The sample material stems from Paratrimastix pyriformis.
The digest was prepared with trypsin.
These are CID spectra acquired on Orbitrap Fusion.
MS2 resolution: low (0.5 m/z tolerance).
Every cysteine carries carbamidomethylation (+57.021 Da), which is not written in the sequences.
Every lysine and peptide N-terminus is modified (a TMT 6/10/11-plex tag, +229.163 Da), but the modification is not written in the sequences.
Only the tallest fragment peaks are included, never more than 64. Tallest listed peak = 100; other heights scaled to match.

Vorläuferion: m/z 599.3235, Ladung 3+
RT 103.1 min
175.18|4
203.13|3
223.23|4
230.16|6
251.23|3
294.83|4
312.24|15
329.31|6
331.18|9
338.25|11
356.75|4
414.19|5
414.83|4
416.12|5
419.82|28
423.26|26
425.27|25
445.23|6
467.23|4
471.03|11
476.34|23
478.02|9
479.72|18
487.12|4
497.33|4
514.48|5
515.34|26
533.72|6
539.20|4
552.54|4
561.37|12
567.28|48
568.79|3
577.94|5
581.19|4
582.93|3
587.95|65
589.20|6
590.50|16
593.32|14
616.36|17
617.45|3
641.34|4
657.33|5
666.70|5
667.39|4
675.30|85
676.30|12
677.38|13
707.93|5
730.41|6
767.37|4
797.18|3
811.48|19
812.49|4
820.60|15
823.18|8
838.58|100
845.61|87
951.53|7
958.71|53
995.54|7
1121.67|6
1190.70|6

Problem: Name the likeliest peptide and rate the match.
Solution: VSVTNDLYSYIHR - 99%

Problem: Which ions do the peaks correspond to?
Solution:
175.18: y1+ +R
312.24: y2+ +H
425.27: y3+ +I
587.95: y4+ +Y
294.83: y4++
675.30: y5+ +S
338.25: y5++
838.58: y6+ +Y
419.82: y6++
951.53: y7+ +L
476.34: y7++
533.72: y8++ +D
641.34: y10++ +TN
329.31: b1+ +V
416.12: b2+ +S
515.34: b3+ +V
616.36: b4+ +T
730.41: b5+ +N
845.61: b6+ +D
423.26: b6++
958.71: b7+ +L
479.72: b7++
1121.67: b8+ +Y
561.37: b8++
811.48: b12++
657.33: y5-H2O+
497.33: b3-H2O+
471.03: b7-H2O++
1190.70: b9-H2O+
677.38: b10-H2O++
593.32: precursor-H2O+++
617.45: b4+ isotope
676.30: y5+ isotope

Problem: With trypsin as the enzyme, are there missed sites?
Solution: Missed cleavages: none.

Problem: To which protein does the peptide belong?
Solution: Nicotinate phosphoribosyltransferase (PAPYR_260, A0ABQ8UV92), residues 515 to 527.